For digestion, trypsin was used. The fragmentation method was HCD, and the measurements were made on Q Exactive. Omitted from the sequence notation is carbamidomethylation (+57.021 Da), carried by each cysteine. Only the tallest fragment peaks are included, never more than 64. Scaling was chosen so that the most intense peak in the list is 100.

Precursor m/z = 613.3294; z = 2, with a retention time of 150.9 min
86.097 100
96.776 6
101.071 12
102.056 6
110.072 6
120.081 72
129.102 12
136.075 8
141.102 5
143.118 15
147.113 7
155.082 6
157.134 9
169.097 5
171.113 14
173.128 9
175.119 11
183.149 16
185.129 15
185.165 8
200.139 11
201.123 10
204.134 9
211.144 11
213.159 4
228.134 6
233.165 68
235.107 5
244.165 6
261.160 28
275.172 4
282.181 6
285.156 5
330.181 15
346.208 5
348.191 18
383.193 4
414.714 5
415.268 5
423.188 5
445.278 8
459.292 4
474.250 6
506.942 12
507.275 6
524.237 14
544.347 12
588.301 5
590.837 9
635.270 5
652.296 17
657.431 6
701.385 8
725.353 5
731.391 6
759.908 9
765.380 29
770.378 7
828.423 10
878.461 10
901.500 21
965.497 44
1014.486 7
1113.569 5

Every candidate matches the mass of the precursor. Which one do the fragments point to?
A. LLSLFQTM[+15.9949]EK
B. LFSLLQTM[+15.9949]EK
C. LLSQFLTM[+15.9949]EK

Pick B, LFSLLQTM[+15.9949]EK.

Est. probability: 99%
Marked peaks:
86.097  L/I immonium
101.071  Q immonium
102.056  E immonium
120.081  F immonium
129.102  y1-H2O
147.113  y1
173.128  SL-CO internal
201.123  SL internal
233.165  a2
235.107  FS internal
261.160  b2
330.181  b3-H2O
348.191  b3
383.193  y6++
423.188  y3
474.250  y8-H2O++
524.237  y4
588.301  y5-CH4SO
635.270  y5-NH3
652.296  y5
701.385  y6-CH4SO
765.380  y6
878.461  y7
901.500  y8-CH4SO
965.497  y8